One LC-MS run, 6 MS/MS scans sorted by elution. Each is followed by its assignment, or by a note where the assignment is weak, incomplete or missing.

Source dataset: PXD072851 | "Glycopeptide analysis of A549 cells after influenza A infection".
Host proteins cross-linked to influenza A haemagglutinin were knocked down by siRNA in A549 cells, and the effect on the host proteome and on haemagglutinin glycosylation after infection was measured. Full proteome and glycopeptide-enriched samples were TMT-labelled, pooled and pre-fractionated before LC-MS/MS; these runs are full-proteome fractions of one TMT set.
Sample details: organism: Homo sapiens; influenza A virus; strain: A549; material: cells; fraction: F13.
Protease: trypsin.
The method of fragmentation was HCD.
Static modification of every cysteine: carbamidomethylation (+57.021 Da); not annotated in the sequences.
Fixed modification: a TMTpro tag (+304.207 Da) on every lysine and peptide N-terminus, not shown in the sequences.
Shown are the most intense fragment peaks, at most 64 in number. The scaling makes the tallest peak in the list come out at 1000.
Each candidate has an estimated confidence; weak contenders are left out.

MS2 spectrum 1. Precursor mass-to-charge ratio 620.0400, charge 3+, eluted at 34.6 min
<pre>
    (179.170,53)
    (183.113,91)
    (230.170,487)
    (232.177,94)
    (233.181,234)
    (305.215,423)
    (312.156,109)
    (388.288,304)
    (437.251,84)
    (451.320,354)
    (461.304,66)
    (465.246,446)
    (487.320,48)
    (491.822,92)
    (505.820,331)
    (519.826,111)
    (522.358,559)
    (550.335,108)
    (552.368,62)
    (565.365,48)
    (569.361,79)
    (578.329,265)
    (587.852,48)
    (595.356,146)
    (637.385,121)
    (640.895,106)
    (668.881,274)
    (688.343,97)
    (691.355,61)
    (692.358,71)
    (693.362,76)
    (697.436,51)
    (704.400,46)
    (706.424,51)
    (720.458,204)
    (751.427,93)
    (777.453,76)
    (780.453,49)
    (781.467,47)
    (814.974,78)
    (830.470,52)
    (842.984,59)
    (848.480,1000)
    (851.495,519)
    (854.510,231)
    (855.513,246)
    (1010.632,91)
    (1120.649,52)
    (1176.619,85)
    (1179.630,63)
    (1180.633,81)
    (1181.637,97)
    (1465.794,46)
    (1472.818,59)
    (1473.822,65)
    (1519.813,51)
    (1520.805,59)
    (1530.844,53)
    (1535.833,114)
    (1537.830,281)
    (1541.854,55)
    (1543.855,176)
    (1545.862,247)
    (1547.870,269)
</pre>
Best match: CIKPNDAK
Probability correct: 0.99
Chemical formula: C63[13C]21H143N15[15N]6O22S
Calculated monoisotopic mass: 1857.0964 Da
Mass error: +1.0 ppm
Matched intensity: 43%
Fragment annotation: y5 = 848.48; y2 = 522.36; b1 = 465.25; whole tag = 305.22; y1 = 451.32; b3++ = 505.82; b6++ = 668.88; b2 = 578.33; y3 = 637.39; a2 = 550.34; y6++ = 640.90; y4 = 751.43; b3 = 1010.63; a1 = 437.25; y5-H2O = 830.47; y7++ = 697.44; b7++ = 704.40

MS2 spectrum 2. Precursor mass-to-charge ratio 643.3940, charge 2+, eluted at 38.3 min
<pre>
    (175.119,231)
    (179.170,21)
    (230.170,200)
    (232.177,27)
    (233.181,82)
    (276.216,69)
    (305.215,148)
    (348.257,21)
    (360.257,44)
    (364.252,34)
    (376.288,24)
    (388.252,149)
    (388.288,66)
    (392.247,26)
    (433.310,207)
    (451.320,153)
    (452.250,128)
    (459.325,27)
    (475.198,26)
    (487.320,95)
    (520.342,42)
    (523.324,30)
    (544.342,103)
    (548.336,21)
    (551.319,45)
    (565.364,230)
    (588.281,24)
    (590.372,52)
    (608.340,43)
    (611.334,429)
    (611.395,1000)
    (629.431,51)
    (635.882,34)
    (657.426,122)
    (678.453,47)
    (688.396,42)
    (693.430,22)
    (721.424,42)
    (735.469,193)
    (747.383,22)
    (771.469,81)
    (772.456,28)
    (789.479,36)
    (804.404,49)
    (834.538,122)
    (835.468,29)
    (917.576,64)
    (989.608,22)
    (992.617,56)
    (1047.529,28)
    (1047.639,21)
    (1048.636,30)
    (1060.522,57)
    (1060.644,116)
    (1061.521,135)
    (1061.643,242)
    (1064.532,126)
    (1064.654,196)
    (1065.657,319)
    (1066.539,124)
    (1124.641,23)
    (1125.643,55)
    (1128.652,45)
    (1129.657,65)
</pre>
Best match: M[+15.9949]VGIGGK
Probability correct: 0.60
Competing matches: M[+15.9949]VGGIGK [0.15]
Fragment annotation, assuming the first: precursor-CH4SO++ = 611.40; y3 = 565.36; y1-H2O = 433.31; y5 = 735.47; y1 = 451.32; whole tag = 305.22; b1 = 452.25; b4-CH4SO = 657.43; y6 = 834.54; b3-CH4SO = 544.34; b2-CH4SO = 487.32; b6-CH4SO = 771.47; y4 = 678.45; b2 = 551.32; b3 = 608.34; b4 = 721.42; a2 = 523.32; b6 = 835.47; a4 = 693.43; y3-NH3 = 548.34

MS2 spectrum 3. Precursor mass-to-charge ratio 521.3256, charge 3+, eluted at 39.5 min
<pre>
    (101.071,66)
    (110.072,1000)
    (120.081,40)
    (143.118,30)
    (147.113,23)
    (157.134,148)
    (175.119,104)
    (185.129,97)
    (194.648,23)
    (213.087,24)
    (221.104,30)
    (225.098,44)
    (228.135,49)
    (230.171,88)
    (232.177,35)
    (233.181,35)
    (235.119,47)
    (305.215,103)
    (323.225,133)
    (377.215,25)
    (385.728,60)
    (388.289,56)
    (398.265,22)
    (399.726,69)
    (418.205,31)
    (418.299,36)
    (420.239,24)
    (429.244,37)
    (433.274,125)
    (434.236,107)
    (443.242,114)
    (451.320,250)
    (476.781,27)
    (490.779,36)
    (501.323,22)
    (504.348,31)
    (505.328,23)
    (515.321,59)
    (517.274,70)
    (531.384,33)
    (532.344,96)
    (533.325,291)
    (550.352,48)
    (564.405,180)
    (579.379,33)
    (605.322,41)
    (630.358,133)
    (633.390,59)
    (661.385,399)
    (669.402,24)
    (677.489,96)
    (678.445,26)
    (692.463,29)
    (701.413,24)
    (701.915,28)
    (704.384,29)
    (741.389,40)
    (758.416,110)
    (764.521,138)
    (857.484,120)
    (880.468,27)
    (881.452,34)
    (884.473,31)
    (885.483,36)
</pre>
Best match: QVEHVTIK
Probability correct: 0.98
Chemical formula: C58[13C]14H122N14[15N]4O19
Calculated monoisotopic mass: 1560.9485 Da
Mass error: +4.2 ppm
Matched intensity: 48%
Fragment annotation: imm H = 110.07; b3 = 661.39; y1 = 451.32; y2 = 564.41; y4 = 764.52; b1 = 433.27; whole tag = 305.22; b2 = 532.34; b4++ = 399.73; imm Q = 101.07; a3 = 633.39; precursor-H2O+++ = 515.32; b6-H2O++ = 490.78; a2 = 504.35

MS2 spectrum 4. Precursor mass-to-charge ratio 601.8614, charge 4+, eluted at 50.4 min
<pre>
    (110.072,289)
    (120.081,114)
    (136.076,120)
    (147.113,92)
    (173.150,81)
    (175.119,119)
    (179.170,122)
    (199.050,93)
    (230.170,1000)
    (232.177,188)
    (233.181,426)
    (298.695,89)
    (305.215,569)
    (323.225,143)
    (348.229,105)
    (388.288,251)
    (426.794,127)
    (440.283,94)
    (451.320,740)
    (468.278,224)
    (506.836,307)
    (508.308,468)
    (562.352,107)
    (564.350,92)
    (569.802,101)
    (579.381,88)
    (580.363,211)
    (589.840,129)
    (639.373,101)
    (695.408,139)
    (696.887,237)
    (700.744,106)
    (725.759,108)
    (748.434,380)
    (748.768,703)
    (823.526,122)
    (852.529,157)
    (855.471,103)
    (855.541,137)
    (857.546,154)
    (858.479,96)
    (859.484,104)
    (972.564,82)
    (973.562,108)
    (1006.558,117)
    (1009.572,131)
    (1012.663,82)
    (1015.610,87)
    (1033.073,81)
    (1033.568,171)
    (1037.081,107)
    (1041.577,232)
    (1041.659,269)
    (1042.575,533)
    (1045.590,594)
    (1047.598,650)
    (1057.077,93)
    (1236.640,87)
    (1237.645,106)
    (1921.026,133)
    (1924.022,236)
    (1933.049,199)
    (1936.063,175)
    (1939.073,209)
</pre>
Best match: YKDYVDKEK
Probability correct: 0.99
Chemical formula: C86[13C]28H182N16[15N]8O30
Calculated monoisotopic mass: 2403.4156 Da
Mass error: +0.4 ppm
Matched intensity: 26%
Fragment annotation: y1 = 451.32; whole tag = 305.22; b3++ = 508.31; y3++ = 506.84; b6++ = 696.89; b1 = 468.28; y2 = 580.36; b4++ = 589.84; imm Y = 136.08; y2-H2O = 562.35; b5++ = 639.37; a1 = 440.28; y4++ = 564.35; b3 = 1015.61; y3 = 1012.66

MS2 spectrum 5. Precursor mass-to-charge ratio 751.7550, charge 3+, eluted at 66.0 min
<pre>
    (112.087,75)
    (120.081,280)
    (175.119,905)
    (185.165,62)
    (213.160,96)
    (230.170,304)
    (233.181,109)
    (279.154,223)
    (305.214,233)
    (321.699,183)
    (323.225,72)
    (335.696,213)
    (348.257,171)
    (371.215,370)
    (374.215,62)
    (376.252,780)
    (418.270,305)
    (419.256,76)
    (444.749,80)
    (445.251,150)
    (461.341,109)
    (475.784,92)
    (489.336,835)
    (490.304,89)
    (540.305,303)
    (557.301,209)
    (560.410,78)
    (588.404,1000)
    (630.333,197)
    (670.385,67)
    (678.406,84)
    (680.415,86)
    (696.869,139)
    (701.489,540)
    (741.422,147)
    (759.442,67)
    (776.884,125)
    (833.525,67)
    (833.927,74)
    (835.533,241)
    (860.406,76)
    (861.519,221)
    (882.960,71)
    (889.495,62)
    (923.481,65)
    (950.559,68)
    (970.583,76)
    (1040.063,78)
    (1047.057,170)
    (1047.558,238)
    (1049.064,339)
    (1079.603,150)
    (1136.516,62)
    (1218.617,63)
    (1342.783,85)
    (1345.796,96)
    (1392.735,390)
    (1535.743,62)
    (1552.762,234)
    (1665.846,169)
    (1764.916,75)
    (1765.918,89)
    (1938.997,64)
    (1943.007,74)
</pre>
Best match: AIVICPTDEDLKDR
Probability correct: 0.99
Chemical formula: C85[13C]14H167N21[15N]4O31S
Calculated monoisotopic mass: 2252.2332 Da
Mass error: +4.4 ppm
Matched intensity: 63%
Fragment annotation: b3 = 588.40; y1 = 175.12; b2 = 489.34; b1 = 376.25; b4 = 701.49; y9 = 1392.74; y4++ = 418.27; y6++ = 540.31; y4 = 835.53; y10 = 1552.76; whole tag = 305.21; b5 = 861.52; a1 = 348.26; y11 = 1665.85; y6 = 1079.60; y9++ = 696.87; y10++ = 776.88; a2 = 461.34; int IV = 213.16; y5++ = 475.78; y12 13C = 1765.92; a3 = 560.41; b13++ = 1040.06; imm R-NH3 = 112.09; y12 = 1764.92; y12++ = 882.96; y5 = 950.56; a5 = 833.53; int IV-CO = 185.17; y10-NH3 = 1535.74

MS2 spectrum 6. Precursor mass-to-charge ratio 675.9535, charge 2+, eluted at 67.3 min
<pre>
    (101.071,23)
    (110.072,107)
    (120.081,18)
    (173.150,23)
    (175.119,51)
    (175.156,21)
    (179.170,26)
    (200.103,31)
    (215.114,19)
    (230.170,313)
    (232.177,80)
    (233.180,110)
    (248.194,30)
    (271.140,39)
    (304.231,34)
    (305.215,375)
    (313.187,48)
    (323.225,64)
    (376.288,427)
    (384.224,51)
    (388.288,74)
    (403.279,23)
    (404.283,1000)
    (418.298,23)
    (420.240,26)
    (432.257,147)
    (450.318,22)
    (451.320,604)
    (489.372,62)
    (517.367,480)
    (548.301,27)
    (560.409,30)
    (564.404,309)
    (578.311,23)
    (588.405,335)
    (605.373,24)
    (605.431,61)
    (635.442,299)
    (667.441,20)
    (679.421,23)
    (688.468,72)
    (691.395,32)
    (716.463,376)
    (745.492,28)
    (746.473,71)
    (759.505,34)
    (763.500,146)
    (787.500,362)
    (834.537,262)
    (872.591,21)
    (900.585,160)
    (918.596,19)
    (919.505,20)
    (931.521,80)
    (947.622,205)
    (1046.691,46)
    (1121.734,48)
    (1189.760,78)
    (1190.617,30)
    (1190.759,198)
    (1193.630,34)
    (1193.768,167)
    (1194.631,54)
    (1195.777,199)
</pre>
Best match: VIAQALK
Probability correct: 0.99
Chemical formula: C50[13C]14H113N11[15N]4O15
Calculated monoisotopic mass: 1349.8892 Da
Mass error: +2.4 ppm
Matched intensity: 71%
Fragment annotation: b1 = 404.28; y1 = 451.32; b2 = 517.37; a1 = 376.29; b4 = 716.46; whole tag = 305.22; b5 = 787.50; b3 = 588.41; y2 = 564.40; y3 = 635.44; y5 = 834.54; y6 = 947.62; b6 = 900.59; y4 = 763.50; a4 = 688.47; y4-NH3 = 746.47; a2 = 489.37; int IAQA = 384.22; int IAQ = 313.19; int AQA = 271.14; a5 = 759.51; int AQ = 200.10; a3 = 560.41; y4-H2O = 745.49; imm Q = 101.07; a6 = 872.59; precursor-NH3++ = 667.44